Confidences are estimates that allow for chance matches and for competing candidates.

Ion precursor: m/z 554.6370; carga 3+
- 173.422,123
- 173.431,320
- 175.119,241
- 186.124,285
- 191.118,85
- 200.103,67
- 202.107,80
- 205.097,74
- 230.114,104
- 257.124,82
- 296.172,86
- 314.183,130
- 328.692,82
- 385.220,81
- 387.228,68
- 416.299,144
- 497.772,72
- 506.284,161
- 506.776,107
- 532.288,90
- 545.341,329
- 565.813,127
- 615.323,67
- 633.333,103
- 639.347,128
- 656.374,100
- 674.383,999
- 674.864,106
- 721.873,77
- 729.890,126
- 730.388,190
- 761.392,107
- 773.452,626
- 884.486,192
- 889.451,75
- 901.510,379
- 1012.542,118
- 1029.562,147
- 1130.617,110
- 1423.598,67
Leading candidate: GKQAFTQQVEELKR
Estimated confidence: 99%
Modifications: none; Monoisotopic mass: 1660.8897 Da
Interpreted peaks:
- 173.422,123 = ?
- 173.431,320 = ?
- 175.119,241 = y1
- 186.124,285 = b2
- 191.118,85 = ?
- 200.103,67 = int QA
- 202.107,80 = ?
- 205.097,74 = ?
- 230.114,104 = int TQ
- 257.124,82 = int QQ
- 296.172,86 = b3-18
- 314.183,130 = b3
- 328.692,82 = y5-18^2
- 385.220,81 = b4
- 387.228,68 = y6^2
- 416.299,144 = y3
- 497.772,72 = ?
- 506.284,161 = y8-18^2
- 506.776,107 = y8-17^2
- 532.288,90 = b5
- 545.341,329 = y4
- 565.813,127 = y9^2
- 615.323,67 = b6-18
- 633.333,103 = b6
- 639.347,128 = y10^2
- 656.374,100 = y5-18
- 674.383,999 = y5
- 674.864,106 = y11^2
- 721.873,77 = ?
- 729.890,126 = y12-18^2
- 730.388,190 = y12-17^2
- 761.392,107 = b7
- 773.452,626 = y6
- 884.486,192 = y7-17
- 889.451,75 = b8
- 901.510,379 = y7
- 1012.542,118 = y8-17
- 1029.562,147 = y8
- 1130.617,110 = y9
- 1423.598,67 = ?

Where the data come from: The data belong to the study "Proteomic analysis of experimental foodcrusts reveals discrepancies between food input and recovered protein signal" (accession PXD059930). Protease used: trypsin. The spectra come from Orbitrap Fusion, and fragmentation was by HCD.